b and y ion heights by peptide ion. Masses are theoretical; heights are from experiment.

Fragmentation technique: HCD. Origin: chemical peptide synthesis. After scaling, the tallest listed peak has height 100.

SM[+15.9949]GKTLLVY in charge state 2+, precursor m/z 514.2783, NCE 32
846.4753 [21] (b8), 793.4818 [5] (y7), 747.4069 [88] (b7), 634.3229 [33] (b6), 521.2388 [6] (b5), 423.7413 [4] (b8^2)
420.1911 [7] (b4), 374.2071 [8] (b7^2), 317.6651 [2] (b6^2), 292.0962 [3] (b3), 281.1496 [25] (y2), 235.0747 [13] (b2)
182.0812 [100] (y1)

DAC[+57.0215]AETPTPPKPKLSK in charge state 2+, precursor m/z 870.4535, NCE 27
1506.7621 [3] (b14), 1393.8049 [8] (y13), 1322.7678 [16] (y12), 1193.7252 [30] (y11), 1168.5303 [4] (b11), 1092.6776 [100] (y10)
995.6248 [6] (y9), 894.5771 [62] (y8), 846.3298 [7] (b8), 812.9400 [21] (y15^2), 797.5244 [5] (y7), 797.4007 [6] (b15^2)
777.4214 [22] (y14^2), 753.8847 [9] (b14^2), 697.4061 [9] (y13^2), 648.2294 [21] (b6), 597.3663 [9] (y11^2), 572.3766 [34] (y5)
547.1817 [26] (b5), 418.1391 [21] (b4), 347.2289 [9] (y3), 347.1020 [35] (b3), 234.1448 [12] (y2), 187.0713 [4] (b2)
147.1128 [3] (y1)

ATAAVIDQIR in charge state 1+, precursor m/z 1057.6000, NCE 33
885.5153 [3] (y8), 883.4883 [3] (b9), 814.4781 [3] (y7), 770.4043 [6] (b8), 743.4410 [2] (y6), 644.3726 [3] (y5)
642.3457 [5] (b7), 531.2885 [8] (y4), 527.3188 [7] (b6), 416.2616 [100] (y3), 414.2347 [33] (b5), 315.1663 [40] (b4)
288.2030 [7] (y2), 244.1292 [7] (b3), 175.1190 [34] (y1), 173.0921 [2] (b2)

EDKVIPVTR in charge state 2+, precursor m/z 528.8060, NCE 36
812.5353 [5] (y7), 684.4403 [42] (y6), 585.3719 [65] (y5), 472.2878 [100] (y4), 406.7713 [3] (y7^2), 375.2350 [2] (y3)
373.1718 [5] (b3), 276.1666 [3] (y2), 236.6475 [1] (y4^2), 175.1190 [12] (y1)

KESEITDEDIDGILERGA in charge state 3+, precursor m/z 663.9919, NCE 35
1332.5802 [3] (b12), 1160.5317 [2] (b10), 1058.5476 [2] (y10), 1047.4476 [33] (b9), 943.5208 [3] (y9), 932.4207 [4] (b8)
830.4366 [46] (y8), 803.3781 [10] (b7), 715.4097 [49] (y7), 688.3512 [8] (b6), 666.7937 [1] (b12^2), 658.3882 [10] (y6)
587.3035 [18] (b5), 545.3042 [100] (y5), 524.2275 [2] (b9^2), 474.2195 [9] (b4), 466.7140 [1] (b8^2), 432.2201 [39] (y4)
358.2085 [1] (y7^2), 345.1768 [2] (b3), 329.6978 [1] (y6^2), 303.1775 [18] (y3), 273.1557 [4] (y5^2), 258.1448 [15] (b2)
173.0921 [1] (b3^2), 147.0764 [4] (y2)

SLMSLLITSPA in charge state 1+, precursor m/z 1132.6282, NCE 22
946.5278 [53] (b9), 859.4957 [52] (b8), 758.4481 [100] (b7), 645.3640 [75] (b6), 601.3555 [10] (y6), 532.2800 [22] (b5)

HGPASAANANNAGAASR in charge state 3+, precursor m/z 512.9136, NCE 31
891.4067 [13] (b10), 831.4067 [9] (y9), 777.3638 [20] (b9), 760.3696 [27] (y8), 706.3267 [40] (b8), 646.3267 [36] (y7)
592.2838 [37] (b7), 538.7470 [12] (b12^2), 532.2838 [41] (y6), 521.2466 [47] (b6), 503.2285 [33] (b11^2), 461.2467 [100] (y5)
450.2096 [12] (b5), 446.2070 [6] (b10^2), 404.2252 [17] (y4), 389.1855 [18] (b9^2), 363.1775 [7] (b4), 353.6670 [10] (b8^2)
333.1881 [26] (y3), 296.6455 [14] (b7^2), 262.1510 [8] (y2), 261.1270 [4] (b6^2), 195.0876 [13] (b2), 175.1190 [10] (y1)

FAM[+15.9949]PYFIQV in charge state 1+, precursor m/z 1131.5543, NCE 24
1014.4753 [42] (b8), 913.4488 [15] (y7), 886.4167 [100] (b7), 773.3327 [53] (b6), 766.4134 [79] (y6), 626.2643 [26] (b5)
506.2973 [3] (y4), 463.2010 [1] (b4), 366.1482 [10] (b3), 359.2289 [2] (y3), 246.1448 [2] (y2)

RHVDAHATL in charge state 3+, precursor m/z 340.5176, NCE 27
716.3587 [5] (b6), 627.3097 [3] (y6), 579.2997 [100] (b5), 512.2827 [2] (y5), 508.2627 [48] (b4), 444.7254 [4] (b8^2)
441.2456 [2] (y4), 394.2015 [18] (b7^2), 393.2357 [3] (b3), 358.6830 [86] (b6^2), 294.1673 [41] (b2), 290.1535 [5] (b5^2)
254.6350 [12] (b4^2), 233.1496 [17] (y2), 197.1215 [2] (b3^2), 147.5873 [14] (b2^2), 132.1019 [19] (y1)

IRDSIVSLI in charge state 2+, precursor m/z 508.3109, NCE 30
902.5306 [2] (y8), 884.5200 [61] (b8), 771.4359 [100] (b7), 684.4039 [55] (b6), 585.3355 [29] (b5), 472.2514 [4] (b4)
442.7636 [3] (b8^2), 386.2216 [12] (b7^2), 342.7056 [2] (b6^2), 332.2180 [5] (y3), 293.1714 [1] (b5^2), 270.1924 [2] (b2)
245.1860 [26] (y2), 132.1019 [42] (y1)

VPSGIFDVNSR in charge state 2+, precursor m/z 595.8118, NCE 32
1091.5480 [14] (y10), 994.4952 [85] (y9), 907.4632 [42] (y8), 850.4418 [11] (y7), 737.3577 [85] (y6), 716.3614 [2] (b7)
590.2892 [26] (y5), 546.2776 [100] (y10^2), 475.2623 [31] (y4), 454.2660 [5] (b5), 376.1939 [7] (y3), 369.1825 [2] (y6^2)
341.1819 [8] (b4), 284.1605 [4] (b3), 262.1510 [2] (y2), 197.1284 [15] (b2), 175.1190 [3] (y1)

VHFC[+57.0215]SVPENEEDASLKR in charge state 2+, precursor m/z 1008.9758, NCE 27
1780.8170 [3] (y15), 1633.7487 [5] (y14), 1473.7180 [6] (y13), 1443.5845 [6] (b12), 1386.6859 [3] (y12), 1287.6176 [100] (y11)
1061.5222 [5] (y9), 959.4416 [17] (y16^2), 890.9122 [41] (y15^2), 818.4366 [3] (y7), 730.3341 [55] (b6), 631.2657 [10] (b5)
574.3671 [14] (y5), 544.2336 [10] (b4), 384.2030 [22] (b3), 237.1346 [26] (b2), 175.1190 [10] (y1)

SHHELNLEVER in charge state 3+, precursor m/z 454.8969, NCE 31
872.4836 [11] (y7), 831.4108 [7] (b7), 759.3995 [24] (y6), 718.3267 [39] (b6), 645.3566 [36] (y5), 638.3256 [31] (y10^2)
604.2838 [20] (b5), 594.7858 [10] (b10^2), 569.7962 [22] (y9^2), 532.2725 [92] (y4), 530.2645 [22] (b9^2), 501.2667 [12] (y8^2)
491.1997 [40] (b4), 480.7303 [9] (b8^2), 436.7455 [16] (y7^2), 416.2090 [14] (b7^2), 403.2299 [100] (y3), 362.1571 [21] (b3)
359.6670 [38] (b6^2), 323.1819 [3] (y5^2), 304.1616 [28] (y2), 302.6455 [13] (b5^2), 246.1035 [7] (b4^2), 225.0982 [62] (b2)
202.1186 [3] (y3^2), 175.1190 [38] (y1)

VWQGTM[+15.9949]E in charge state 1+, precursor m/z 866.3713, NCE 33
767.3029 [10] (y6), 581.2236 [37] (y5), 471.2350 [11] (b4), 453.1650 [18] (y4), 414.2136 [21] (b3), 396.1435 [31] (y3)
295.0958 [100] (y2), 286.1550 [95] (b2)